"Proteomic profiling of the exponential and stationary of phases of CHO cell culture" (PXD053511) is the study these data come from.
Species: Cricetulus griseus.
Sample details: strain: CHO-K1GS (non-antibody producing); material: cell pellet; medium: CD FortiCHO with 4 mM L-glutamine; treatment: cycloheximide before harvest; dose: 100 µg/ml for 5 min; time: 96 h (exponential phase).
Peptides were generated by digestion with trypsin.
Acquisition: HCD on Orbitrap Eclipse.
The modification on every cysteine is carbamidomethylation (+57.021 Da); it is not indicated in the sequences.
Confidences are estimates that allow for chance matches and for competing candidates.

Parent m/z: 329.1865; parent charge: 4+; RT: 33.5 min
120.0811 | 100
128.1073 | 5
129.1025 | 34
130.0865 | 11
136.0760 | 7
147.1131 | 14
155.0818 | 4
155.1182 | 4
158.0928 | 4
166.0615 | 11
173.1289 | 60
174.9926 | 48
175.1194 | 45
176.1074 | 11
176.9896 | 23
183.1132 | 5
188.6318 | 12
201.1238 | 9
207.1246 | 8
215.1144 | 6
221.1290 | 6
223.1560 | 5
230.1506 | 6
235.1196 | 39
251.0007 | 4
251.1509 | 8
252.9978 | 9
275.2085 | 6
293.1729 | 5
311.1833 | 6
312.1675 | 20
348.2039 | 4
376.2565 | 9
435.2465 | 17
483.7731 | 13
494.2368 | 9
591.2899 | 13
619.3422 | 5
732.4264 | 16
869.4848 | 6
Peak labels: 120.0811 immonium F | 129.1025 y1-H2O | 130.0865 y1-NH3 | 147.1131 y1 | 188.6318 y3(2+) | 221.1290 a2 | 275.2085 y2 | 348.2039 PHL internal | 376.2565 y3 | 435.2465 y7(2+) | 483.7731 y8(2+) | 494.2368 HLQD internal | 591.2899 PHLQD internal | 619.3422 y5 | 732.4264 y6 | 869.4848 y7
Candidates:
- FTVPHLQDTKK	0.99
Modifications: none
Theoretical neutral mass: 1312.7139 Da
Bond coverage: 7 of 10
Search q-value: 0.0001
Observed mass: 1312.717 Da